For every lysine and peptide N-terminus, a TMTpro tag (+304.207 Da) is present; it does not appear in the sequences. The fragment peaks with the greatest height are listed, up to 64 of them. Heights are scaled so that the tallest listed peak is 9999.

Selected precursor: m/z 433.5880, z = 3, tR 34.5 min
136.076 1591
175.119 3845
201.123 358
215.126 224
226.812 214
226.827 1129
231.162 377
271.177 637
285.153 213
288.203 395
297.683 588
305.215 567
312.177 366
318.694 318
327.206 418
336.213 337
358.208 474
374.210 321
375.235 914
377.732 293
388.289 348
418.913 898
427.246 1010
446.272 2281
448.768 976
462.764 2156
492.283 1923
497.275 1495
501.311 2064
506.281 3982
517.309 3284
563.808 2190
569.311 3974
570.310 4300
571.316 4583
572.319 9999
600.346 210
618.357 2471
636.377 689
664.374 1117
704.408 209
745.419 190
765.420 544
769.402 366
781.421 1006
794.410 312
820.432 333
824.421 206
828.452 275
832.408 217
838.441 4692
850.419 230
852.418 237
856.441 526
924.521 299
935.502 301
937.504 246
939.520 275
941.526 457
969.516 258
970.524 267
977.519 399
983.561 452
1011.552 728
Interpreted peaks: {"y_8": 838.44, "b_7++": 506.28, "y_1": 175.12, "y_5": 517.31, "y_6": 618.36, "y_4": 446.27, "b_6++": 462.76, "b_2-NH3": 501.31, "Imm-Y": 136.08, "b_7-H2O++": 497.28, "b_3-NH3": 664.37, "b_5++": 427.25, "y_7": 781.42, "y_3": 375.24, "b_7": 1011.55, "y_2-NH3": 271.18, "tag ion": 305.22, "b_4-NH3": 765.42, "y_3-NH3": 358.21, "a_7": 983.56, "y_2": 288.20, "b_1++": 231.16, "internal-SI": 201.12, "y_8-H2O": 820.43, "b_6": 924.52, "y_4-NH3++": 215.13, "y_6-H2O": 600.35}
Candidate: RGYTAASIR
Conf.: 99%
Alternative assignments: n/a
Mods: only the fixed ones; Calculated mass: 1297.7427 Da; Explained intensity: 49%; Precursor neutral mass: 1297.742 Da; Order not fixed by the main ion series: none

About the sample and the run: For digestion, trypsin was used. Acquired on Orbitrap Fusion Lumos.